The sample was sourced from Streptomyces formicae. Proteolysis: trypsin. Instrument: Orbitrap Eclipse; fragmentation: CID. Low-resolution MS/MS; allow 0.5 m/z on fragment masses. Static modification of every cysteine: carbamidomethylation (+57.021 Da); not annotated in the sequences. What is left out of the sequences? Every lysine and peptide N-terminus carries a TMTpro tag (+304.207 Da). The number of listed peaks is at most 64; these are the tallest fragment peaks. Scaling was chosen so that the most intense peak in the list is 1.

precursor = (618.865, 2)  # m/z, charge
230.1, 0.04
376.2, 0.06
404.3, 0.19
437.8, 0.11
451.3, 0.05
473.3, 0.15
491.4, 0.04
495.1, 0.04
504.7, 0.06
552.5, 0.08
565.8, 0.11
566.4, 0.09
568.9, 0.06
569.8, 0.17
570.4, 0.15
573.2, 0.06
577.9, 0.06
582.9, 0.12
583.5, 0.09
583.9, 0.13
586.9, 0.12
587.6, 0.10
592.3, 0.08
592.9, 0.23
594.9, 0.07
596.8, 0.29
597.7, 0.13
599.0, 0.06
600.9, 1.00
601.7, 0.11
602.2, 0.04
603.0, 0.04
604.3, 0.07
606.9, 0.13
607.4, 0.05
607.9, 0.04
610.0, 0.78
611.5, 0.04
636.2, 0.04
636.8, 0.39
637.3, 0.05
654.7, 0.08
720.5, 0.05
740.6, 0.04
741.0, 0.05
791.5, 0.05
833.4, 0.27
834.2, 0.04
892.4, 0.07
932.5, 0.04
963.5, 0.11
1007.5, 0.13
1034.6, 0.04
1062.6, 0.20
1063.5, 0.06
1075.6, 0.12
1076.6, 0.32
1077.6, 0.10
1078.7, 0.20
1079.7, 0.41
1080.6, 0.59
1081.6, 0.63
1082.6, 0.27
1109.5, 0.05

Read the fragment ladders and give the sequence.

The precursor has m/z 618.865 and charge 2+, which gives a neutral mass of 1235.715 Da.

b ladder, read from the N-terminal end, beginning with a proton (1.007):
b1 404.3: +403.3 = V with the terminal +304.21
b2 491.4: +87.1 = S
b4 720.5: +229.1 = perhaps D + N, or Q + T (order unknown)
b5 791.5: +71.0 = A
b6 892.4: +100.9 = T
b7 963.5: +71.1 = A
b8 1062.6: +99.1 = V
From the last b ion to the whole peptide (MH+ - H2O): 156.1 = R

Putting the steps together: VS{229.1}ATAVR. This is not a full sequence.

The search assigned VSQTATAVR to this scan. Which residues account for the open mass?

229.1: QT, 229.106 by calculation
Whole peptide: calculated 1235.716 Da, measured 1235.715.

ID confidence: 0.99
Fragment matches:
ion	m/z
y8	833.4
b1 +V	404.3
b2 +S	491.4
b4 +QT	720.5
b5 +A	791.5
b6 +T	892.4
b7 +A	963.5
b8 +V	1062.6
b2-H2O	473.3
b3-NH3	602.2
a1	376.2
a8	1034.6
precursor-H2O++	610.0
y8 M+1	834.2
b8 M+1	1063.5